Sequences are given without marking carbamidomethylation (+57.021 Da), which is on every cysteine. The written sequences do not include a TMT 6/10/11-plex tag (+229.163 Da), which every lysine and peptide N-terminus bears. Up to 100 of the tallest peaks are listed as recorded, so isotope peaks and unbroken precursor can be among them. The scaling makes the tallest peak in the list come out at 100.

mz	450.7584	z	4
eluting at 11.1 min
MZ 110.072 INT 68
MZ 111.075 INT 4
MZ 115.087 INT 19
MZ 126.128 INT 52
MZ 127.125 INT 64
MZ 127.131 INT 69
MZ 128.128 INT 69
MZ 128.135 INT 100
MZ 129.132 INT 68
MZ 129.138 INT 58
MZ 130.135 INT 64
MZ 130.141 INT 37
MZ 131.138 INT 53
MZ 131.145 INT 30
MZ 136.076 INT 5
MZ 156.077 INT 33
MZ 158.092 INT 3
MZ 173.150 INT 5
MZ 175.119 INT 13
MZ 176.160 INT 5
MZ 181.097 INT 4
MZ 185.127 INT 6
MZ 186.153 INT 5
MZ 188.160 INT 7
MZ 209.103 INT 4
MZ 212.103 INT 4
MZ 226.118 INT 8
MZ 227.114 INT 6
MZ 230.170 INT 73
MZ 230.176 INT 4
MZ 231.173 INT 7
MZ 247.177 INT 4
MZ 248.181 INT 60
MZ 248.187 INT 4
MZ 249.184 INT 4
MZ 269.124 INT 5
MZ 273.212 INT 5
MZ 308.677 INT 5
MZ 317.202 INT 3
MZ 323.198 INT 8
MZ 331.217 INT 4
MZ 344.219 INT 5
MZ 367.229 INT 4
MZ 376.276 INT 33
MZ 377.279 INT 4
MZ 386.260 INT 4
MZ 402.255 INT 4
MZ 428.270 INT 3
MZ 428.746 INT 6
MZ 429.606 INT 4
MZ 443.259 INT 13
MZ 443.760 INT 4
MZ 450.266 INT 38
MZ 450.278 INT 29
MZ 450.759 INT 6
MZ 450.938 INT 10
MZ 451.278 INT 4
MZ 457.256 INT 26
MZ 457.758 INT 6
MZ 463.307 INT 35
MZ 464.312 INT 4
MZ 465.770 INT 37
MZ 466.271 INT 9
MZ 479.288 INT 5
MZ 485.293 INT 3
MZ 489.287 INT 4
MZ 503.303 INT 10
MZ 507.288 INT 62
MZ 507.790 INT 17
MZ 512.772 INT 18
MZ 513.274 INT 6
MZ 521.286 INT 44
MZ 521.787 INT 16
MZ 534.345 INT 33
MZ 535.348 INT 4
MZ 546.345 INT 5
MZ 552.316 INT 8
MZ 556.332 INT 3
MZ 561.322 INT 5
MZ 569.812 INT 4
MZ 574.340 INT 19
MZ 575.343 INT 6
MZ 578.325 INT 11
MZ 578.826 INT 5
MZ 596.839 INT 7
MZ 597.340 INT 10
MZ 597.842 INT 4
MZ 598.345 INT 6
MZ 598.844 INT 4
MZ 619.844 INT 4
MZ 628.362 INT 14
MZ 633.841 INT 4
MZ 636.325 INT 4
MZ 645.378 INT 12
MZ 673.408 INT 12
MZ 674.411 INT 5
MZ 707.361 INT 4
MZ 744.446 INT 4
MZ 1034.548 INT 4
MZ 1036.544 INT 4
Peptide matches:
- STARPNGQPQASK (99%)
Molecular formula: C70[13C]8H132N22[15N]2O24; Error: -0.6 ppm; Explained intensity: 60%; Backbone bonds with an ion: 10 of 12; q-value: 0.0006; Protein's organism: Homo sapiens; Precursor neutral mass: 1799.004 Da; Order not shown by the fragments: T2-A3, P5-N6
Interpreted peaks: 128.14 (reporter); 230.17 (cleaved tag); 127.13 (reporter); 128.13 (reporter); 129.13 (reporter); 130.14 (reporter); 127.13 (reporter); 129.14 (reporter); 131.14 (reporter); 126.13 (reporter); 521.29 (b8++); 130.14 (reporter); 463.31 (y2); 376.28 (y1); 534.35 (y3); 131.15 (reporter); 457.26 (b7++); 512.77 (b8-NH3++); 521.79 (b8++ iso1); 628.36 (b4-NH3); 578.33 (y9++); 323.20 (b4++); 231.17 (cleaved tag iso1); 457.76 (b7++ iso1); 513.27 (b8-NH3++ iso1); 428.75 (b6++); 450.76 (p++++); 578.83 (y9++ iso1); 269.12 (internal PNG); 377.28 (y1 iso1); 569.81 (b9++); 535.35 (y3 iso1); 464.31 (y2 iso1); 489.29 (b3); 633.84 (b10++); 317.20 (b1)

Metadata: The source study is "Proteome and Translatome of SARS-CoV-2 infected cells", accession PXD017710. The sample was obtained from Homo sapiens. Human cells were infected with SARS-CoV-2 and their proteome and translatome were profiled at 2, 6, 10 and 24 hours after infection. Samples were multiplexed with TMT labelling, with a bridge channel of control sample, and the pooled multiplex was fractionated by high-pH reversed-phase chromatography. The sample: run type: fraction series; material: cells; fraction: 5. Cleavage enzyme: trypsin. The peptide ions were fragmented by HCD; the mass spectrometer was Q Exactive HF.